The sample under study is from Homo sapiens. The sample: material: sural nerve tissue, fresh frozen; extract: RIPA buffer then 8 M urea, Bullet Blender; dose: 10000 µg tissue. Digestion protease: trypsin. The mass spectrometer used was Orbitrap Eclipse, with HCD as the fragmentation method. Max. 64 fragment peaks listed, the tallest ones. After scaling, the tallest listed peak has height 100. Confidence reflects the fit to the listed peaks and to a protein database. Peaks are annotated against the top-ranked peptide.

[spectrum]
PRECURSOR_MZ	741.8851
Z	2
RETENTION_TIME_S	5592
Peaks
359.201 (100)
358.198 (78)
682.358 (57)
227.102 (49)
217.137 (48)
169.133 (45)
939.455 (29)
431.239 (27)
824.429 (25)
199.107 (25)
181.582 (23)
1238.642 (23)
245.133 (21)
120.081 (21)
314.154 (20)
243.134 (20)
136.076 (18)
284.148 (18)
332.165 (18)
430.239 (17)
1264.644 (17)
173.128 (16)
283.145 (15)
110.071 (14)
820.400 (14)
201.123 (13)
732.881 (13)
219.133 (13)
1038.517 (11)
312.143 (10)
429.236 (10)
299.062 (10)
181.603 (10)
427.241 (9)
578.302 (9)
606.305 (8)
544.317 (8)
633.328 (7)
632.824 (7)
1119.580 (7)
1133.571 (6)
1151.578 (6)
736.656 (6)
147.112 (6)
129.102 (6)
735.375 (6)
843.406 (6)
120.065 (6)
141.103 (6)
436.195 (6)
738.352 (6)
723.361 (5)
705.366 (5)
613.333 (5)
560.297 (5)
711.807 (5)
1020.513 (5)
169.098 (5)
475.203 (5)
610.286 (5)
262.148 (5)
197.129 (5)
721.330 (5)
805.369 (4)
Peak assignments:
110.071	immonium H
120.065	y1
201.123	y2-18
217.137	a2
219.133	y2
245.133	b2
314.154	b3-18
332.165	b3
427.241	b4-18
436.195	internal-PNHS
544.317	b5
606.305	internal-PNHSGL
613.333	y6
632.824	b12^2
633.328	b12^2 13C
682.358	b13^2
732.881	prec-18^2
824.429	y8
939.455	y9
1020.513	y10-18
1038.517	y10
1238.642	y12
1264.644	b12
Assignment: IMSLVDPNHSGLVT
Posterior probability: 0.99
Next best: n/a
PTMs: none | Monoisotopic mass: 1481.7548 Da | Precursor mass error: +0.6 ppm | Bonds covered: 8 of 13 | Organism: Homo sapiens | Observed mass: 1481.756 Da | Specificity: one end was not made by the enzyme